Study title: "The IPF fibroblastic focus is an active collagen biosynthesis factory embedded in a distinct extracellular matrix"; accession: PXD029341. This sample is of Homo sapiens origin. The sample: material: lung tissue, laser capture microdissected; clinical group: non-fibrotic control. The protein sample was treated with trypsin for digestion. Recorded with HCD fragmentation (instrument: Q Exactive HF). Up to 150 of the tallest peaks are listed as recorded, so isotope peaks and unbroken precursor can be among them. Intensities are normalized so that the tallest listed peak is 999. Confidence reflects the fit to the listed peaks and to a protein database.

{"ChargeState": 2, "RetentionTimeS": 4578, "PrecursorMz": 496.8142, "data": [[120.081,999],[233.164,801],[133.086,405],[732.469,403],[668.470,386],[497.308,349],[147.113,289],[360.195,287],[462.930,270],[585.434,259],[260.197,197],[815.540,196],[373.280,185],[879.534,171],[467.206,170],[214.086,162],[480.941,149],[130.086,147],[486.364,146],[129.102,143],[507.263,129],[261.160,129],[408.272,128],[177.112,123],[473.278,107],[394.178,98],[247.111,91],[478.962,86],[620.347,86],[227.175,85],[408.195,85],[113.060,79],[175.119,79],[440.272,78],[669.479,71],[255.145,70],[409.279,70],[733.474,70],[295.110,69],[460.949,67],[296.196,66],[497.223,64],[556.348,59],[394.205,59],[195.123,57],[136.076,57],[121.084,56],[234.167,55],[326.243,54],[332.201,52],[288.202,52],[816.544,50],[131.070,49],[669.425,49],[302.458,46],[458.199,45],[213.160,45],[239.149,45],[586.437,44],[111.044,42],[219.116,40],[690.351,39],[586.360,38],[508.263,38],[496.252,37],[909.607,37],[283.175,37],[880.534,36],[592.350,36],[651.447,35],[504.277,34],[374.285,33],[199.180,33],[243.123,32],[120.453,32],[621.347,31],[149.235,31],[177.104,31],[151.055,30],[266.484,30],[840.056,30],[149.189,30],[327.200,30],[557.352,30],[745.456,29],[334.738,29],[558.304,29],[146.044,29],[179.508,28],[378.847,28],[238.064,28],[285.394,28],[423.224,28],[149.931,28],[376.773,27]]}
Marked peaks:
y1 +K 147.113
y2 +L 260.197
y3 +L 373.280
y4 +L 486.364
y5 +V 585.434
y6 +M(ox) 732.469
y7 +F 879.534
y7^2+ 440.272
b2 +LF 261.160
b3 +M(ox) 408.195
b4 +V 507.263
b5 +L 620.347
y1-18 129.102
y1-17 130.086
y6-64 668.470
y7-64 815.540
y7-64^2+ 408.272
b5-64 556.348
a2 233.164
a5 592.350
internal LL-28 199.180
internal VL 213.160
internal M(ox)V-28 219.116
internal LL 227.175
internal M(ox)V 247.111
internal FM(ox) 295.110
internal VLL 326.243
internal M(ox)VL 360.195
internal FM(ox)V 394.178
internal M(ox)VLL 473.278
F immonium 120.081
F immonium isotope 121.084
a2 isotope 234.167
y3 isotope 374.285
b4 isotope 508.263
b5-64 isotope 557.352
y5 isotope 586.437
b5 isotope 621.347
y6-64 isotope 669.479
y6 isotope 733.474
y7-64 isotope 816.544
y7 isotope 880.534
Proposed sequence: LFM(ox)VLLLK, 99%
Theoretical neutral mass: 991.6140 Da; Error: -0.2 ppm; Share of listed intensity explained: 64%; Backbone bonds with an ion: 7 of 7; Source protein: Chloride intracellular channel protein 3 (CLIC3, O95833); Residues: 28-35; Stretches of unproven order: none